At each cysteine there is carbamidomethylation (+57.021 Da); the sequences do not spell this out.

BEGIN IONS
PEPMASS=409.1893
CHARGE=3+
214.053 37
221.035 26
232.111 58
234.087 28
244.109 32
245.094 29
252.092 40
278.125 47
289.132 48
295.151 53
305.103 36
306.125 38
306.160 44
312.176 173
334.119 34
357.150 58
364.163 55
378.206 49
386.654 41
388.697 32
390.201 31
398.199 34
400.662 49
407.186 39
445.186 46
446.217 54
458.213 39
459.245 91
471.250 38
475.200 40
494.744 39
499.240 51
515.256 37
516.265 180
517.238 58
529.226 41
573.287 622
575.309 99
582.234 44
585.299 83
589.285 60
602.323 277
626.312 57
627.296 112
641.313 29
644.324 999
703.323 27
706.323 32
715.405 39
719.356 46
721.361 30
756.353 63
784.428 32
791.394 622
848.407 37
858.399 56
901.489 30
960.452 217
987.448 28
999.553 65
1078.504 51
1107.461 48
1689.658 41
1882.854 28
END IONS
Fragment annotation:
* 312.176 = y2+
* 459.245 = y3+
* 516.265 = y4+
* 573.287 = y5+
* 644.324 = y6+
* 791.394 = y7+
* 582.234 = b4+
* 295.151 = y2-NH3+
* 499.240 = y4-NH3+
* 627.296 = y6-NH3+
* 960.452 = y8-NH3+
* 987.448 = b9-CH4SO+
* 306.125 = int. M[+15.9949]W-CO
* 334.119 = int. M[+15.9949]W
Candidates:
1. TM[+15.9949]WFAGGFHR - almost certain
Modifications: oxidation on M2; Chemical formula: C57H76N16O13S; Backbone bonds with an ion: 6 of 9; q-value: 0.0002; Protein match: Lysophosphatidylcholine acyltransferase 1 (Lpcat1, Q3TFD2); Protein's organism: Mus musculus; Neutral mass: 1224.546 Da; Residues the ladder does not order: T1-W3, H9-R10

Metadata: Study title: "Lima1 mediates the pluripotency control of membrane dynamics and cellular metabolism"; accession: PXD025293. Source species: Mus musculus. Proximity-biotinylated lysates (1 mg) digested with LysC/trypsin; biotinylated peptides enriched with anti-biotin antibody beads; C18 Stage tips; nanoElute C18 90 min gradient; timsTOF Pro positive mode PASEF. Recorded for this sample: treatment: proximity-dependent biotinylation of Lima1 interactors; extract: anti-biotin antibody enrichment of biotinylated peptides. Protein digestion was performed with trypsin. Tandem mass spectra were obtained on timsTOF Pro. Fragment peaks have been charge-reduced to 1+ wherever their charge could be determined.